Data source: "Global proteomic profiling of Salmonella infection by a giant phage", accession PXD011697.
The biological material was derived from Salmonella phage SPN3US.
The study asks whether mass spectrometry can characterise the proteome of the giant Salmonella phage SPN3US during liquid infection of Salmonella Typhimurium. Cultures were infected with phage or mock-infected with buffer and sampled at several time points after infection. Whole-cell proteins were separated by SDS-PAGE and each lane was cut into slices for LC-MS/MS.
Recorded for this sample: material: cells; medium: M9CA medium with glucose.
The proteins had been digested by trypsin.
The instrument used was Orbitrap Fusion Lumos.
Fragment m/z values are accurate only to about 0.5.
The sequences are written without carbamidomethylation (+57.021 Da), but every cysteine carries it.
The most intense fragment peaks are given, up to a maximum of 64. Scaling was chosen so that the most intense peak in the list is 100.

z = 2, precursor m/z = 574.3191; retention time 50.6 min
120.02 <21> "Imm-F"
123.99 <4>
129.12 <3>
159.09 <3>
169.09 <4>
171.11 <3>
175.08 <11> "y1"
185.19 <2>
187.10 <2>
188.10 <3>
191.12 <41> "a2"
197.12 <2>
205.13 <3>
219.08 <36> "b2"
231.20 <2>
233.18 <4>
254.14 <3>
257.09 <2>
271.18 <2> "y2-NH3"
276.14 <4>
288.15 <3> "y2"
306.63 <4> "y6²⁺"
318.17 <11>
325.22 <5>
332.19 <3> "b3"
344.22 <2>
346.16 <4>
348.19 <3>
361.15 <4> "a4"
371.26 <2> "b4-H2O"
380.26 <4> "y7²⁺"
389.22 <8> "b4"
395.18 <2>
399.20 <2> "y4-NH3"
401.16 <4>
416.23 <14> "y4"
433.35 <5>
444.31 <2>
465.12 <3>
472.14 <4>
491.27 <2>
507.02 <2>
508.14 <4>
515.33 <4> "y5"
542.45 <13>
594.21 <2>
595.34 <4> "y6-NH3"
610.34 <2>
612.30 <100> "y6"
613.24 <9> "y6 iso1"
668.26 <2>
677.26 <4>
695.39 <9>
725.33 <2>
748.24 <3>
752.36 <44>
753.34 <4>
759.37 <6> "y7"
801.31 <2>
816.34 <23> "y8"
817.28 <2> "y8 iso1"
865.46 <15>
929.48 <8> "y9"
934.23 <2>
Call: AFLGM[Oxidation]PVGAIR
Certainty: 99%
Alternatives: none close
Mods: oxidation on M5
Molecular formula: C52H86N14O13S
Theoretical neutral mass: 1146.6220 Da
Neutral mass: 1146.624 Da
Residues whose order the peaks leave open: A1-F2, G8-A9